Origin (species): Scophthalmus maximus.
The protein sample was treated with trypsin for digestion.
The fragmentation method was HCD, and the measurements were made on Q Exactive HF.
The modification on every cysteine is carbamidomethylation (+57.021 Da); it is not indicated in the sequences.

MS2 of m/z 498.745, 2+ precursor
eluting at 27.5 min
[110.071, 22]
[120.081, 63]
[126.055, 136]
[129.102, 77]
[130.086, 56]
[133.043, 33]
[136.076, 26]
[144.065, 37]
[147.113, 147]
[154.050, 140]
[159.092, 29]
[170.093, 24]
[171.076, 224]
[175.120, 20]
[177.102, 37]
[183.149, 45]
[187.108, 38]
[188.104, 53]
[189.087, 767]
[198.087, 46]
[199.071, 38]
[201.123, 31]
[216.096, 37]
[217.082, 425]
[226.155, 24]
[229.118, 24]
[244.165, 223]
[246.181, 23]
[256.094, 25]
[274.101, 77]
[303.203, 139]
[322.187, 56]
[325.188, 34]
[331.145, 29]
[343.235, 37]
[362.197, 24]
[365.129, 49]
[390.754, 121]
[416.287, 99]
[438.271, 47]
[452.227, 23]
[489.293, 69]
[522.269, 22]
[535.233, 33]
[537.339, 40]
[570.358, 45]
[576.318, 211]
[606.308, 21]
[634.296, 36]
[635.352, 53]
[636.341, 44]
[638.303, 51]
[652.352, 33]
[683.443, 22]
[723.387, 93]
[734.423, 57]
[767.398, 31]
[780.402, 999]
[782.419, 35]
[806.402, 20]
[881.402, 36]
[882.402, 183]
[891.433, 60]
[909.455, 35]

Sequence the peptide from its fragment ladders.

Converting the precursor at m/z 498.745 (2+) to neutral mass gives 995.475 Da.

y series, reading in from the C-terminus, initial value water plus a proton (19.018):
y1 147.113: +128.095 = K
y2 246.181: +99.068 = V
y3 303.203: +57.022 = G
y4 416.287: +113.084 = L/I
y5 576.318: +160.031 = C(+57.02)
y6 723.387: +147.069 = F
y7 780.402: +57.015 = G
y8 909.455: +129.053 = E
Remainder from the last y ion to MH+: 87.03 = S

b series, reading in from the N-terminus, initial value a proton (1.007):
b2 217.082: +216.075 = a gap that may be D + T, or E + S (this step gives no order)
b3 274.101: +57.019 = G

Matched peptide: SEGFCLGVK. Calculated mass: 995.475 Da. Caveat: nothing in these steps tells L from I.

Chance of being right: 0.99
Explained peaks:
ion	m/z
y7	780.402
a2	189.087
b2	217.082
y5	576.318
y1	147.113
y3	303.203
y4	416.287
y6	723.387
y1-H2O	129.102
b3	274.101
Imm-F	120.081
y8-H2O	891.433
y1-NH3	130.086
int GFC	365.129
b2-H2O	199.071
y8	909.455
Imm-C(cam)	133.043
int CLG	331.145
b3-H2O	256.094
y6 2+	362.197
y2	246.181